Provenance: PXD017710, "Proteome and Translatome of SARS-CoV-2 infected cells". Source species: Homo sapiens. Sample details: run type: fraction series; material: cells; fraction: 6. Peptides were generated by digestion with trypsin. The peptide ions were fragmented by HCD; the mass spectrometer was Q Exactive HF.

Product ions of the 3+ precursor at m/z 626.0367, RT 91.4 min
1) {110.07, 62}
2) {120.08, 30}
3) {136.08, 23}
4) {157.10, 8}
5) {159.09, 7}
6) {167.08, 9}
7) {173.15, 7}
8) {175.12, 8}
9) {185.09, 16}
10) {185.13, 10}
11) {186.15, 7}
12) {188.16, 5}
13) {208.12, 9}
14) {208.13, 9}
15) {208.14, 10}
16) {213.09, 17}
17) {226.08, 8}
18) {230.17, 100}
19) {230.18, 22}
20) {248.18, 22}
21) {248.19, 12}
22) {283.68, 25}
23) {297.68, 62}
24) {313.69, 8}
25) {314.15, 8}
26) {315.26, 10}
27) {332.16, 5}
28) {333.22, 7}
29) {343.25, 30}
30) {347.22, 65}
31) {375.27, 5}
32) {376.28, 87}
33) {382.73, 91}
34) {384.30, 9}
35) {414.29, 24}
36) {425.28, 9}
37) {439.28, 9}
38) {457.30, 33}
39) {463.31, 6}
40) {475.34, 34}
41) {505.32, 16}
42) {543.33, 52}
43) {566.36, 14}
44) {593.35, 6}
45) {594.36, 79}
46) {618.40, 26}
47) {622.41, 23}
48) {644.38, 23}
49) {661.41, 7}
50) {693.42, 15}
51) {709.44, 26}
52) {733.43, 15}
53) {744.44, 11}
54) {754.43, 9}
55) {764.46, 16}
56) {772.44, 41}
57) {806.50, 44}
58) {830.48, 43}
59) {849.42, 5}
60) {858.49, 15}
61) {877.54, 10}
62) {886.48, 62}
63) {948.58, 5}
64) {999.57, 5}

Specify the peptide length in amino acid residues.
13 residues in total.

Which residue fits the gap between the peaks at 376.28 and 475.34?
The gap amounts to 99.06; the matching residue is valine (V) at residue mass 99.07.

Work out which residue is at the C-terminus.
Lysine (K).

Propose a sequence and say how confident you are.
(+229.16)-LAETQNIAPSFVK(+229.16)
Match probability: 99%

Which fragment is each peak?
* 120.08 = immonium F
* 230.17 = tag ion
* 314.15 = int PSF-H2O
* 315.26 = a1
* 332.16 = int PSF
* 343.25 = b1
* 376.28 = y1
* 414.29 = b2
* 475.34 = y2
* 543.33 = b3
* 622.41 = y3
* 644.38 = b4
* 709.44 = y4
* 744.44 = a5
* 754.43 = b5-H2O
* 772.44 = b5
* 806.50 = y5
* 858.49 = a6
* 877.54 = y6
* 886.48 = b6
* 999.57 = b7